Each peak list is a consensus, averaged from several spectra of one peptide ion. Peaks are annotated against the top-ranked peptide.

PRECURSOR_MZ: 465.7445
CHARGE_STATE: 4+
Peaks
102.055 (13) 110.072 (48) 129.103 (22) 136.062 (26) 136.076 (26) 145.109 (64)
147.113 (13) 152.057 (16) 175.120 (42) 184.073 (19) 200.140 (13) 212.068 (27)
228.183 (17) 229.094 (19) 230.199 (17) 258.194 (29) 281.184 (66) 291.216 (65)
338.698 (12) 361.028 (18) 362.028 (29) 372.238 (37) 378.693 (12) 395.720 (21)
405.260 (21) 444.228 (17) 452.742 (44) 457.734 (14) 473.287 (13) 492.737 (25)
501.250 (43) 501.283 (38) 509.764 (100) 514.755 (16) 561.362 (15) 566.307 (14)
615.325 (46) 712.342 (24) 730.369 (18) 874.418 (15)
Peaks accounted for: y1 at 175.12, y3 at 561.36, y3^2+ at 281.18, y4^2+ at 338.70, y5^2+ at 395.72, y6^2+ at 452.74, y7^2+ at 509.76, y8^2+ at 566.31, b1 at 258.19, b2 at 372.24, b3 at 501.28, b4 at 615.33, y6-NH3^2+ at 444.23, y7-NH3^2+ at 501.25, b5-NH3 at 712.34, a1 at 230.20, a3 at 473.29, internal NN at 229.09, imm. E at 102.06, intact tag at 145.11
Candidates:
* [iTRAQ4plex]-INENNINNNDNK[iTRAQ4plex]R, 99%
Formula: C69[13C]6H126N26[15N]2O27 | Protein: Protein DOP1 homolog PFC0245c (PFC0245c, O97239) | Protein positions: 306-318

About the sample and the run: Sample organism: Plasmodium falciparum. Peptide fragmentation: HCD.